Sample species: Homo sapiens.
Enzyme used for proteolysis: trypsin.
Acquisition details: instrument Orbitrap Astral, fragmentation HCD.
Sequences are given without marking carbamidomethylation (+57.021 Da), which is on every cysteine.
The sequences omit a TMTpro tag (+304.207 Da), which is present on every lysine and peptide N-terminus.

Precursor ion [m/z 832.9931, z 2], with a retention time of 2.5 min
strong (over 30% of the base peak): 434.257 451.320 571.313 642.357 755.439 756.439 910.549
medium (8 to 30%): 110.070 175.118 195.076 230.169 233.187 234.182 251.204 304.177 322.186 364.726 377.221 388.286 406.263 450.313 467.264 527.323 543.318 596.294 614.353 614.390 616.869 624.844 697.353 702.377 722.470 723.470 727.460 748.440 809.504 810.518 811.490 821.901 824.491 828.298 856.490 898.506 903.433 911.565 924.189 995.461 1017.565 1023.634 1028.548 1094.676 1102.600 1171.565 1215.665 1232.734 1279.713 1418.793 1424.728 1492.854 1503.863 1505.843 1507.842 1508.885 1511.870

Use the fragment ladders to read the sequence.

From precursor m/z 832.9931 and charge 2+, the neutral mass comes to 1663.972 Da.

y-ion series, C-terminus onward, starting at 19.018 (water plus a proton):
y1 451.320: +432.302 = K(+304.21)
y(n) 722.470: +271.150 = an unread stretch
y(n) 809.504: +87.034 = S
y(n) 910.549: +101.045 = T
y(n) 1023.634: +113.085 = L/I
y(n) 1094.676: +71.042 = A
Beyond the last y ion, up to the whole peptide (MH+): 570.30 = a gap that fits E + H, after taking off the terminal +304.21 (order open)

b ions, from the N-terminus, starting at a proton (1.007):
b1 434.257: +433.250 = E with the terminal +304.21
b2 571.313: +137.056 = H
b3 642.357: +71.044 = A
b4 755.439: +113.082 = L/I
b5 856.490: +101.051 = T

Partial sequence: EHALTS{271.150}K. Read L as L or I.

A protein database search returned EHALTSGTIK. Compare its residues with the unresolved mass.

271.150 Da is GTI, whose residues add up to 271.153.
Its calculated mass is 1663.975 Da, and the precursor gives 1663.972.

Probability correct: 0.99
Peak labels: 110.070 is Imm-H, 322.186 is internal HAL, 406.263 is a1, 434.257 is b1, 451.320 is y1, 543.318 is a2, 571.313 is b2, 614.353 is a3, 642.357 is b3, 722.470 is y4, 755.439 is b4, 809.504 is y5, 824.491 is prec-NH3 2+, 856.490 is b5, 910.549 is y6, 1023.634 is y7, 1094.676 is y8